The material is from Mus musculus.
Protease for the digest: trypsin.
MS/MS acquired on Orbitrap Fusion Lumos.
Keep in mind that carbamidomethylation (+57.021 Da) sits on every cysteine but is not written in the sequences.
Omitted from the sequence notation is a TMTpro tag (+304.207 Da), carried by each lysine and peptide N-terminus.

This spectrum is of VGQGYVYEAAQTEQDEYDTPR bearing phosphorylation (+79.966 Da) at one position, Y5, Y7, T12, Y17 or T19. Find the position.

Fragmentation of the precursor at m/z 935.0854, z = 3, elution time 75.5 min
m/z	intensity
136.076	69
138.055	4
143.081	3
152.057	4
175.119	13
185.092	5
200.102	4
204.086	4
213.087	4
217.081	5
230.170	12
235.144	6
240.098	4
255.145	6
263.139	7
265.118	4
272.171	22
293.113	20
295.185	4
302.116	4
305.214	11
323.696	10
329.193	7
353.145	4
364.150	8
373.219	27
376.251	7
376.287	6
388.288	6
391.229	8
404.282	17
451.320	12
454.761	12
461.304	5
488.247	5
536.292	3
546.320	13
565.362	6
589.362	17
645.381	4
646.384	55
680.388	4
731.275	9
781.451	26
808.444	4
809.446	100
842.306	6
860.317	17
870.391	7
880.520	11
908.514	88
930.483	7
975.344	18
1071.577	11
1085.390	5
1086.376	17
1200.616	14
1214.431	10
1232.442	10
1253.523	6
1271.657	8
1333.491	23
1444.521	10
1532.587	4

Agreement with y_3 at 373.219 and y_4 at 488.247 is found for Y17 but not for T19. The assignment to Y17 agrees with y_6 at 860.317, y_7 at 975.344 and y_9 at 1232.442, while the assignment to T12 does not. Putting the modification on Y17 matches y_6 at 860.317, y_7 at 975.344 and y_10 at 1333.491; putting it on Y7 does not. The modification is located at Y17, i.e. VGQGYVYEAAQTEQDEY[+79.9663]DTPR.

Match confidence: 99%
Interpreted peaks:
| m/z | ion |
|---|---|
| 136.076 | immonium Y |
| 143.081 | int(AA) |
| 175.119 | y_1 |
| 200.102 | int(AQ) |
| 217.081 | int(DT) |
| 235.144 | int(YV-CO) |
| 255.145 | y_2-NH3 |
| 263.139 | int(YV) |
| 265.118 | int(YE-CO) |
| 272.171 | y_2 |
| 293.113 | int(YE) |
| 305.214 | tag ion |
| 364.150 | int(YEA) |
| 373.219 | y_3 |
| 376.287 | a_1 |
| 404.282 | b_1 |
| 461.304 | b_2 |
| 488.247 | y_4 |
| 589.362 | b_3 |
| 646.384 | b_4 |
| 731.275 | y_5 |
| 781.451 | a_5 |
| 809.446 | b_5 |
| 842.306 | y_6-H2O |
| 860.317 | y_6 |
| 880.520 | a_6 |
| 908.514 | b_6 |
| 975.344 | y_7 |
| 1071.577 | b_7 |
| 1085.390 | y_8-H2O |
| 1086.376 | y_8-NH3 |
| 1200.616 | b_8 |
| 1214.431 | y_9-H2O |
| 1232.442 | y_9 |
| 1271.657 | b_9 |
| 1333.491 | y_10 |
| 1444.521 | y_11-NH3 |
| 1532.587 | y_12 |